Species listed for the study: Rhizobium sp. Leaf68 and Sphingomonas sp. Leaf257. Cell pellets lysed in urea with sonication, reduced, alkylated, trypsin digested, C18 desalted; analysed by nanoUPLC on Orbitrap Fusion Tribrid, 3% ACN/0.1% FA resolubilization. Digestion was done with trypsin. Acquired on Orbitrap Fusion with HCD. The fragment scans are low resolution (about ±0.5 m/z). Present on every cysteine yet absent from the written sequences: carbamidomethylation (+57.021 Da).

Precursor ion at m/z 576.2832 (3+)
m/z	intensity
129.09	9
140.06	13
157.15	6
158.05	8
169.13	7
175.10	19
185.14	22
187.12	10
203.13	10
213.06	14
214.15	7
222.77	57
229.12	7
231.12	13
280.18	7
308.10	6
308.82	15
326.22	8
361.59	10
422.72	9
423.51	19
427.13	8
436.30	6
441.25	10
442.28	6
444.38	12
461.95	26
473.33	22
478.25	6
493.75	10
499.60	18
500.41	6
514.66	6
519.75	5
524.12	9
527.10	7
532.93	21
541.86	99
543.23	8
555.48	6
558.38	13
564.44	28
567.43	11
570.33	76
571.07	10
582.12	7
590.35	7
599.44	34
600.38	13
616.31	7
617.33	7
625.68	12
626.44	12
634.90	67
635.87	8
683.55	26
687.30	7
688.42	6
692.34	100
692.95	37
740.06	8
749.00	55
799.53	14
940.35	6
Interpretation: ETIDADHTVEGDLRR
Match confidence: secure
PTMs: none
Chemical formula: C70H115N23O28
Calculated monoisotopic mass: 1725.8282 Da
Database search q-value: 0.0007
Source protein: Small ribosomal subunit protein uS13 (rpsM, A0A7Y7QVQ8)
Residues: 58-72
Precursor neutral mass: 1725.828 Da
Annotated peaks:
129.09	9	?
140.06	13	?
157.15	6	y1-H2O
158.05	8	y1-NH3
169.13	7	?
175.10	19	y1
185.14	22	?
187.12	10	?
203.13	10	a2
213.06	14	b2-H2O
214.15	7	?
222.77	57	y3++
229.12	7	?
231.12	13	b2
280.18	7	y4++
308.10	6	?
308.82	15	y5++
326.22	8	b3-H2O
361.59	10	y9+++
422.72	9	y7++
423.51	19	?
427.13	8	?
436.30	6	?
441.25	10	b4-H2O
442.28	6	?
444.38	12	y3
461.95	26	y12+++
473.33	22	y8++
478.25	6	?
493.75	10	?
499.60	18	?
500.41	6	?
514.66	6	?
519.75	5	?
524.12	9	?
527.10	7	?
532.93	21	?
541.86	99	y9++
543.23	8	?
555.48	6	?
558.38	13	?
564.44	28	?
567.43	11	?
570.33	76	precursor-H2O+++
571.07	10	?
582.12	7	?
590.35	7	y10-H2O++
599.44	34	y10++
600.38	13	?
616.31	7	y5
617.33	7	?
625.68	12	?
626.44	12	?
634.90	67	y11++
635.87	8	?
683.55	26	y12-H2O++
687.30	7	?
688.42	6	?
692.34	100	y12++
692.95	37	?
740.06	8	y13-H2O++
749.00	55	y13++
799.53	14	y14++
940.35	6	?